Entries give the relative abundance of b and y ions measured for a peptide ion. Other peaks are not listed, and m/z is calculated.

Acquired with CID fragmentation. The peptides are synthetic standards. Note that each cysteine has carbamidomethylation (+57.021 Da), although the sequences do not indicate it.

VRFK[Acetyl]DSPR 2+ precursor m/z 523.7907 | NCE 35
```text
mz=175.119 int=8 <y1>
mz=256.177 int=2 <b2>
mz=272.172 int=3 <y2>
mz=359.204 int=72 <y3>
mz=474.231 int=4 <y4>
mz=573.351 int=2 <b4>
mz=644.336 int=2 <y5>
mz=688.378 int=100 <b5>
mz=775.410 int=9 <b6>
mz=791.405 int=11 <y6>
mz=872.462 int=3 <b7>
```

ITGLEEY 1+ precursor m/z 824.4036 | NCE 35
```text
mz=272.160 int=5 <b3>
mz=311.124 int=4 <y2>
mz=385.245 int=6 <b4>
mz=440.166 int=9 <y3>
mz=514.287 int=45 <b5>
mz=553.250 int=3 <y4>
mz=610.272 int=12 <y5>
mz=643.330 int=100 <b6>
mz=711.320 int=5 <y6>
```

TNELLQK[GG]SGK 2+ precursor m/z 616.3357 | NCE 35
```text
mz=204.134 int=8 <y2>
mz=216.098 int=23 <b2>
mz=291.166 int=33 <y3>
mz=345.140 int=38 <b3>
mz=387.727 int=2 <y6^2>
mz=444.269 int=1 <y7^2>
mz=458.225 int=35 <b4>
mz=471.256 int=2 <b7^2>
mz=508.790 int=18 <y8^2>
mz=514.772 int=7 <b8^2>
mz=533.304 int=67 <y4>
mz=543.283 int=11 <b9^2>
mz=565.812 int=12 <y9^2>
mz=571.309 int=37 <b5>
mz=661.363 int=86 <y5>
mz=699.367 int=15 <b6>
mz=774.447 int=100 <y6>
mz=887.531 int=57 <y7>
mz=941.505 int=23 <b7>
mz=1016.573 int=40 <y8>
mz=1028.537 int=13 <b8>
mz=1085.559 int=8 <b9>
```

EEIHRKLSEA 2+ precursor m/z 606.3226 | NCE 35
```text
mz=259.092 int=11 <b2>
mz=306.130 int=7 <y3>
mz=372.177 int=2 <b3>
mz=397.219 int=4 <b6^2>
mz=419.214 int=5 <y4>
mz=420.738 int=23 <y7^2>
mz=453.761 int=23 <b7^2>
mz=477.280 int=77 <y8^2>
mz=497.277 int=21 <b8^2>
mz=509.235 int=11 <b4>
mz=541.801 int=38 <y9^2>
mz=547.309 int=21 <y5>
mz=561.799 int=100 <b9^2>
mz=665.337 int=9 <b5>
mz=703.410 int=34 <y6>
mz=793.432 int=18 <b6>
mz=840.469 int=30 <y7>
mz=906.516 int=21 <b7>
mz=953.553 int=7 <y8>
```

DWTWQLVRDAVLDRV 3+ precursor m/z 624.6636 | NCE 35
```text
mz=274.187 int=8 <y2>
mz=301.187 int=1 <y5^2>
mz=302.114 int=10 <b2>
mz=389.214 int=32 <y3>
mz=403.161 int=4 <b3>
mz=472.270 int=22 <y8^2>
mz=502.298 int=100 <y4>
mz=521.804 int=18 <y9^2>
mz=543.280 int=16 <b8^2>
mz=578.346 int=14 <y10^2>
mz=589.241 int=7 <b4>
mz=600.793 int=26 <b9^2>
mz=601.367 int=69 <y5>
mz=636.312 int=71 <b10^2>
mz=642.375 int=16 <y11^2>
mz=672.404 int=12 <y6>
mz=685.846 int=67 <b11^2>
mz=717.299 int=2 <b5>
mz=735.415 int=25 <y12^2>
mz=742.388 int=55 <b12^2>
mz=785.939 int=85 <y13^2>
mz=787.431 int=22 <y7>
mz=799.902 int=4 <b13^2>
mz=830.383 int=6 <b6>
mz=877.952 int=76 <b14^2>
mz=878.978 int=16 <y14^2>
mz=929.452 int=7 <b7>
mz=1200.580 int=1 <b9>
mz=1271.617 int=7 <b10>
```

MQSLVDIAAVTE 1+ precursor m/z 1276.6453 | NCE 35
```text
mz=603.335 int=1 <y6>
mz=674.318 int=2 <b6>
mz=787.402 int=10 <b7>
mz=858.439 int=10 <b8>
mz=929.476 int=34 <b9>
mz=930.514 int=3 <y9>
mz=1017.546 int=1 <y10>
mz=1028.544 int=100 <b10>
mz=1129.592 int=35 <b11>
```

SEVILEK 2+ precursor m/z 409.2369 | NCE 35
```text
mz=147.113 int=1 <y1>
mz=217.082 int=41 <b2>
mz=276.155 int=3 <y2>
mz=316.150 int=12 <b3>
mz=389.239 int=10 <y3>
mz=429.234 int=4 <b4>
mz=502.324 int=25 <y4>
mz=542.318 int=2 <b5>
mz=601.392 int=100 <y5>
mz=671.361 int=3 <b6>
mz=730.435 int=1 <y6>
```

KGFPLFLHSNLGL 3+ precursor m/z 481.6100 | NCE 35
```text
mz=189.123 int=5 <y2>
mz=571.311 int=5 <b10^2>
mz=627.853 int=26 <b11^2>
mz=656.364 int=100 <b12^2>
```

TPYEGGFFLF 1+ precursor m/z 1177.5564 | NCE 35
```text
mz=362.171 int=1 <b3>
mz=426.239 int=1 <y3>
mz=491.214 int=7 <b4>
mz=548.235 int=3 <b5>
mz=573.307 int=2 <y4>
mz=605.257 int=9 <b6>
mz=687.350 int=4 <y6>
mz=752.325 int=26 <b7>
mz=816.393 int=7 <y7>
mz=899.393 int=41 <b8>
mz=979.456 int=10 <y8>
mz=1012.477 int=100 <b9>
mz=1076.509 int=4 <y9>
```

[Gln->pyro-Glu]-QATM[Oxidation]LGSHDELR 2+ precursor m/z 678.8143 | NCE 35
```text
mz=284.124 int=4 <b3>
mz=288.203 int=34 <y2>
mz=407.196 int=3 <y7^2>
mz=413.182 int=29 <b8^2>
mz=417.246 int=19 <y3>
mz=431.159 int=34 <b4>
mz=463.738 int=11 <y8^2>
mz=532.273 int=26 <y4>
mz=537.256 int=13 <y9^2>
mz=544.244 int=6 <b5>
mz=587.780 int=17 <y10^2>
mz=601.265 int=6 <b6>
mz=623.298 int=2 <y11^2>
mz=669.331 int=83 <y5>
mz=756.363 int=32 <y6>
mz=813.385 int=100 <y7>
mz=825.356 int=8 <b8>
mz=926.469 int=28 <y8>
mz=940.383 int=18 <b9>
mz=1069.426 int=36 <b10>
mz=1182.510 int=9 <b11>
```

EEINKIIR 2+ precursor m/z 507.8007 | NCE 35
```text
mz=175.119 int=33 <y1>
mz=259.092 int=33 <b2>
mz=288.203 int=67 <y2>
mz=322.216 int=33 <y5^2>
mz=378.758 int=100 <y6^2>
mz=401.287 int=100 <y3>
mz=443.279 int=67 <y7^2>
mz=486.219 int=33 <b4>
mz=529.382 int=50 <y4>
mz=643.425 int=83 <y5>
mz=756.509 int=67 <y6>
```

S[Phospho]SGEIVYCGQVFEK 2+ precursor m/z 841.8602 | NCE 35
```text
mz=276.155 int=3 <y2>
mz=312.059 int=2 <b3>
mz=423.224 int=16 <y3>
mz=441.102 int=8 <b4>
mz=515.737 int=2 <y8^2>
mz=522.292 int=10 <y4>
mz=554.186 int=7 <b5>
mz=565.271 int=1 <y9^2>
mz=621.813 int=2 <y10^2>
mz=650.351 int=5 <y5>
mz=653.254 int=8 <b6>
mz=686.334 int=11 <y11^2>
mz=707.372 int=23 <y6>
mz=714.845 int=5 <y12^2>
mz=758.361 int=2 <y13^2>
mz=816.318 int=4 <b7>
mz=867.403 int=39 <y7>
mz=976.348 int=3 <b8>
mz=1030.466 int=100 <y8>
mz=1129.535 int=58 <y9>
mz=1161.428 int=2 <b10>
mz=1242.619 int=17 <y10>
mz=1260.497 int=7 <b11>
mz=1371.661 int=3 <y11>
mz=1407.565 int=3 <b12>
mz=1536.608 int=3 <b13>
```

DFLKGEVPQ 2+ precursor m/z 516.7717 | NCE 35
```text
mz=147.076 int=2 <y1>
mz=244.129 int=77 <y2>
mz=263.103 int=10 <b2>
mz=343.198 int=11 <y3>
mz=376.187 int=7 <b3>
mz=443.737 int=8 <b8^2>
mz=459.258 int=3 <y8^2>
mz=472.240 int=2 <y4>
mz=504.282 int=4 <b4>
mz=529.262 int=3 <y5>
mz=657.357 int=11 <y6>
mz=690.346 int=13 <b6>
mz=770.441 int=14 <y7>
mz=789.414 int=100 <b7>
mz=886.467 int=5 <b8>
```